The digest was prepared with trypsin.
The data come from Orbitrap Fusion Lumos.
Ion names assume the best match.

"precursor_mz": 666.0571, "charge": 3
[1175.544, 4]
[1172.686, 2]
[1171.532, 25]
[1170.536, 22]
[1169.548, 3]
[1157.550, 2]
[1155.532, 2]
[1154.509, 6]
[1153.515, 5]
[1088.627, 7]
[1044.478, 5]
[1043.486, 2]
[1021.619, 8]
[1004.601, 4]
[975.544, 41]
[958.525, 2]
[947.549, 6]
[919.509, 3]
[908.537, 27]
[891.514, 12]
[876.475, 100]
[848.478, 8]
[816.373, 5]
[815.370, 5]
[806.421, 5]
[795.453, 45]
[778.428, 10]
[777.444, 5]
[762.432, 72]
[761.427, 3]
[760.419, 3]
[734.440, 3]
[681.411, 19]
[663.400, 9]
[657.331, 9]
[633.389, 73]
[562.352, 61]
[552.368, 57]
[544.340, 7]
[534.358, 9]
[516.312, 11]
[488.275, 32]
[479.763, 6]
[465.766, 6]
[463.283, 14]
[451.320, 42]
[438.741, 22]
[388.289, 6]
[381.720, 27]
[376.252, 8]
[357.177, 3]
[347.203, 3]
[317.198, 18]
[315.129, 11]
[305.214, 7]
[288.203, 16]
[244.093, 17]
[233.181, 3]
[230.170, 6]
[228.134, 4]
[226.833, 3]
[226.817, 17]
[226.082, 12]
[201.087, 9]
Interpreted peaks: 451.320 is y_1 +K[+304.2071]; 552.368 is y_2 +T; 681.411 is y_3 +E; 795.453 is y_4 +N; 908.537 is y_5 +L; 1021.619 is y_6 +I; 376.252 is b_1 +[+304.2071]-A; 463.283 is b_2 +S; 562.352 is b_3 +V; 633.389 is b_4 +A; 762.432 is b_5 +Q[+0.9840]; 876.475 is b_6 +N; 975.544 is b_7 +V; 1088.627 is b_8 +I; 663.400 is y_3-H2O; 777.444 is y_4-H2O; 778.428 is y_4-NH3; 891.514 is y_5-NH3; 1004.601 is y_6-NH3; 544.340 is b_3-H2O; 958.525 is b_7-NH3; 534.358 is a_3; 734.440 is a_5; 848.478 is a_6; 947.549 is a_7; 201.087 is internal AQ[+0.9840]; 228.134 is internal LN; 244.093 is internal Q[+0.9840]N; 315.129 is internal AQ[+0.9840]N; 357.177 is internal LNE; 305.214 is cleaved tag
Top candidate: [+304.2071]-ASVAQ[+0.9840]NVILNETK[+304.2071] [secure]
Modified residues: a TMTpro tag on the N-terminus, deamidation on Q5 and a TMTpro tag on K13; Molecular formula: C75[13C]14H152N18[15N]4O28; Calculated mass: 1995.1498 Da; Precursor mass error: -0.1 ppm; Matched intensity: 70%; Backbone bonds with an ion: 12 of 12; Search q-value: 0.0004; Protein match: Major outer membrane protein (Bd0427, Q6MQN4); Order taken from the database: none